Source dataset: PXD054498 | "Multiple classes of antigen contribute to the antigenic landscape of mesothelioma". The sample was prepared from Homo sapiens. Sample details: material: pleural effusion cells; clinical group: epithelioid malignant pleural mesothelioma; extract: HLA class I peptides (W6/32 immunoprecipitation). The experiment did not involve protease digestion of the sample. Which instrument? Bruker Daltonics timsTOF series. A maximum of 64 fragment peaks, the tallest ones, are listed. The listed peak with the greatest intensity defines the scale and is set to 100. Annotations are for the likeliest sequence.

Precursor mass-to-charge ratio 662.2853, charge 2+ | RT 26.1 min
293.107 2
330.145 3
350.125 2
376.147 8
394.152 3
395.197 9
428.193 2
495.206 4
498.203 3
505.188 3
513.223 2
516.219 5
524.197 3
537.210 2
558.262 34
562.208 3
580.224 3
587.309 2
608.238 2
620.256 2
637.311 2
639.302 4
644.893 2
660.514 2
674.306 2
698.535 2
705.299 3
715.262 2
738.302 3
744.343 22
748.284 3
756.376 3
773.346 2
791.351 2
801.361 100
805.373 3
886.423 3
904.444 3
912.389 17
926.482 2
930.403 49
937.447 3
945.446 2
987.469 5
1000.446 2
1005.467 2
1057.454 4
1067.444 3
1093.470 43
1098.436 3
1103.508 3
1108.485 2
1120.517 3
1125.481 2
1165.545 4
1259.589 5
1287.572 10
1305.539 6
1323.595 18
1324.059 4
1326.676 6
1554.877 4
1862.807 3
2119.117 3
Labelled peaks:
395.197 y3+
558.262 y4+
744.343 y5+
801.361 y6+
930.403 y7+
1093.470 y8+
394.152 b3+
580.224 b5+
912.389 y7-H2O+
376.147 b3-H2O+
505.188 b4-H2O+
562.208 b5-H2O+
748.284 b6-H2O+
1067.444 b8-H2O+
1125.481 b9-NH3+
293.107 internal YE
Putative peptide: ETYEGWYRGY
Conf.: confident
Chemical formula: C62H78N14O19
Theoretical neutral mass: 1322.5568 Da
Precursor error: -0.5 ppm
Share of listed intensity explained: 65%
Cleavages seen: 6 of 9
Protein match: Dedicator of cytokinesis protein 1 (DOCK1, Q14185)
Location: 40-49
Protein's organism: Homo sapiens
Neutral mass: 1322.556 Da
Residues the ladder does not order: E1-T2, R8-Y10